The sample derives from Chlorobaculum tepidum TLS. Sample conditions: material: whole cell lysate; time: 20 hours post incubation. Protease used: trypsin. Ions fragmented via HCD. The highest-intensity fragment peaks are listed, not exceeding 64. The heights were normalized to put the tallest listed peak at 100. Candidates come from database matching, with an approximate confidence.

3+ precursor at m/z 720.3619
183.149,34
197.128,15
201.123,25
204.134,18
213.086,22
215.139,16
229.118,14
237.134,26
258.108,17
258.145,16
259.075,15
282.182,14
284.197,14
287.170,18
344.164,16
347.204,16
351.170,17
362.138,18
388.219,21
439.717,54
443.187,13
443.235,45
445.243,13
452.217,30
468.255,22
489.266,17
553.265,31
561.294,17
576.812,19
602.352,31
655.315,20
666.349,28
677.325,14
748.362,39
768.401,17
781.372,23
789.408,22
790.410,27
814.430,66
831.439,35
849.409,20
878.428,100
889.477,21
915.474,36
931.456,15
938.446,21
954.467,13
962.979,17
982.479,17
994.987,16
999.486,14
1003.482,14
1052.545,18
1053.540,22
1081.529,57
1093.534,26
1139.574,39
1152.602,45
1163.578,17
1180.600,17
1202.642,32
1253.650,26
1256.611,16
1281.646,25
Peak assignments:
- y2+, 204.134
- internal GVT, 258.145
- b3+, 284.197
- y3-CH4SO+, 287.170
- y3+, 351.170
- y4-CH4SO+, 388.219
- y8++, 439.717
- y4+, 452.217
- y5-CH4SO+, 489.266
- y5+, 553.265
- y6-CH4SO+, 602.352
- y6+, 666.349
- b8+, 748.362
- y7+, 781.372
- y8-CH4SO+, 814.430
- y8+, 878.428
- y9-CH4SO+, 915.474
- y18++, 938.446
- y19-CH4SO++, 962.979
- y19++, 994.987
- a11+, 1053.540
- b11+, 1081.529
- a12+, 1152.602
- b12-NH3+, 1163.578
- b12+, 1180.600
- a13+, 1253.650
- b13+, 1281.646
Peptide candidates:
  VALGGAQELYGVTPDLTTM[Oxidation]GK with a sodium ion in place of a proton (+21.982 Da); the site is not settled, 90%
Protein: Glutamate-1-semialdehyde 2,1-aminomutase (hemL, Q8KAQ7)
Residues: 249-269
Precursor neutral mass: 2158.064 Da